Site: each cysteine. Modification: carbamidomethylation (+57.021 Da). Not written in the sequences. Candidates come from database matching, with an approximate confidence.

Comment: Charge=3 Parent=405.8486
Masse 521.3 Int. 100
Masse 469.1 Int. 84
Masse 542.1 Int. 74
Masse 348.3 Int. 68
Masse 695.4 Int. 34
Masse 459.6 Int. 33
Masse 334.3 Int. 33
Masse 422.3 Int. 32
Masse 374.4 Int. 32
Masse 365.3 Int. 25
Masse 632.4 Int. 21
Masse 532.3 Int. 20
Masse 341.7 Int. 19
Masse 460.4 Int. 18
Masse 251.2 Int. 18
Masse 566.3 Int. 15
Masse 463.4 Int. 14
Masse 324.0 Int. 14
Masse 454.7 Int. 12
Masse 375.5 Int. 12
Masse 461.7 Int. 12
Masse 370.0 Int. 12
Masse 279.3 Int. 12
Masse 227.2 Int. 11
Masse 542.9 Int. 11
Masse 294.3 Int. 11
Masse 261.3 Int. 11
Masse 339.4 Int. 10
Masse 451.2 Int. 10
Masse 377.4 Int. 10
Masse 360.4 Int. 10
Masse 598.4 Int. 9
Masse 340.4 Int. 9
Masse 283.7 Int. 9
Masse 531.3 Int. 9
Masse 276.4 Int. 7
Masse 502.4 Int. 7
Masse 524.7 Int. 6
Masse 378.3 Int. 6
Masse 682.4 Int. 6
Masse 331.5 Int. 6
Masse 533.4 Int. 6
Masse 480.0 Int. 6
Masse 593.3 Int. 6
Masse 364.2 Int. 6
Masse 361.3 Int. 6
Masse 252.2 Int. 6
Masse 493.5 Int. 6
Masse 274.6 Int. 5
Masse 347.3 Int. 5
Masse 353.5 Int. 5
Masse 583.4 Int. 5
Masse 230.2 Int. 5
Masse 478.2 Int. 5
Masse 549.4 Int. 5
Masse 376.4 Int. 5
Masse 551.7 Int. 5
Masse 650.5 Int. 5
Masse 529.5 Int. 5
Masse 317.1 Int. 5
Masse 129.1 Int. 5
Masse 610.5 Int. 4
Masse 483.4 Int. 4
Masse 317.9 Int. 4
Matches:
* SHEDPEVQFK, confident
Error: -26.9 ppm
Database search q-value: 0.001
From protein: Immunoglobulin heavy constant gamma 3 (IGHG3, P01860)
Residues: 197-206
Species: Homo sapiens
Termini: one end was not made by the enzyme
Fragment ions: y1-H2O = 129.1, y4++ = 261.3, b5++ = 283.7, y2 = 294.3, b6-H2O++ = 339.4, b6++ = 348.3, y6++ = 374.4, y3 = 422.3, b4-H2O = 451.2, b8++ = 461.7, b4 = 469.1, y4 = 521.3, b5 = 566.3, y5-H2O = 632.4, y5 = 650.5, b6 = 695.4

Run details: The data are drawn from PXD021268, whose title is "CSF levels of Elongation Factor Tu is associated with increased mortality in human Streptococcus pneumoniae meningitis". Organism(s): Homo sapiens. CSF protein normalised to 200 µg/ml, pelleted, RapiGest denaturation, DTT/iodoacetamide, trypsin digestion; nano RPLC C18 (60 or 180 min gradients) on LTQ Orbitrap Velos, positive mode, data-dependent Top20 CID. Recorded for this sample: material: cerebrospinal fluid; clinical group: pneumococcal meningitis; time: hospital admission, before antibiotics. Protein digestion was performed with trypsin. Precursor fragmentation: CID. Fragment tolerance: 0.5 m/z.